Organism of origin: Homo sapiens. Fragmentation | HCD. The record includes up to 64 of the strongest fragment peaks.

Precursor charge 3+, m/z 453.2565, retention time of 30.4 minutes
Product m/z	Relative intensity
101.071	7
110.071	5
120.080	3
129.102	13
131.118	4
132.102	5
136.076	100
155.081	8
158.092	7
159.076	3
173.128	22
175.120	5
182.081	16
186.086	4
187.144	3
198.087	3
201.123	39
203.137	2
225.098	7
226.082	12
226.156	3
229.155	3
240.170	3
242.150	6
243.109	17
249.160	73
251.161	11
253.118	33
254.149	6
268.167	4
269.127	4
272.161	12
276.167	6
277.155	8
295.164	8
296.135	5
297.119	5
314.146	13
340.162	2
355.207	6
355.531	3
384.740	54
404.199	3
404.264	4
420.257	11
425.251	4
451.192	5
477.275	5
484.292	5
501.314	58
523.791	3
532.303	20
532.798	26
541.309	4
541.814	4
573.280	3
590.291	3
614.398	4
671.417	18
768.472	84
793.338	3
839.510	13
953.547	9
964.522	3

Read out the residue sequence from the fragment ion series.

For precursor m/z 453.2565 and charge 3+: neutral mass 1356.748 Da.

y series, C-terminal end first, starting from the mass of water plus a proton (19.018):
y1 175.120: +156.102 = R
y2 276.167: +101.047 = T
y3 404.264: +128.097 = K
y4 501.314: +97.050 = P
y5 614.398: +113.084 = L/I
y6 671.417: +57.019 = G
y7 768.472: +97.055 = P
y8 839.510: +71.038 = A
y9 953.547: +114.037 = N
From: last y ion; to: whole peptide (MH+); difference: 404.21 = residues left unassigned

Reading from the N-terminal end, the b series starts at a proton (1.007):
b2 277.155: +276.148 = tentatively L/I + Y, order unknown
b? 590.291: +313.136 = residues left unassigned

The complement of y 953.547 lies 128.06 from b 277.155: Q

Result: <276.148>QNAPGLPKTR, incomplete where a mass is shown. L is written for L/I.

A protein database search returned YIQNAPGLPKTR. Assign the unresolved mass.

Gap 276.148 -> YI (276.147)
The whole peptide comes to 1356.751 Da, against 1356.748 measured.

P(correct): 99%
What each peak is: 101.07 imm. Q, 136.08 imm. Y, 155.08 internal-PG, 158.09 y1-NH3, 175.12 y1, 186.09 internal-NA, 226.16 internal-PK, 242.15 internal-IQ, 243.11 internal-QN, 249.16 a2, 251.16 y4(2+), 268.17 internal-PGL, 276.17 y2, 277.16 b2, 314.15 internal-QNA, 340.16 internal-NAPG, 384.74 y7(2+), 404.26 y3, 420.26 y8(2+), 477.28 y9(2+), 484.29 y4-NH3, 501.31 y4, 532.30 y10-H2O(2+), 532.80 b10-H2O(2+), 541.31 y10(2+), 541.81 y10(2+) 13C, 590.29 b5, 614.40 y5, 671.42 y6, 768.47 y7, 839.51 y8, 953.55 y9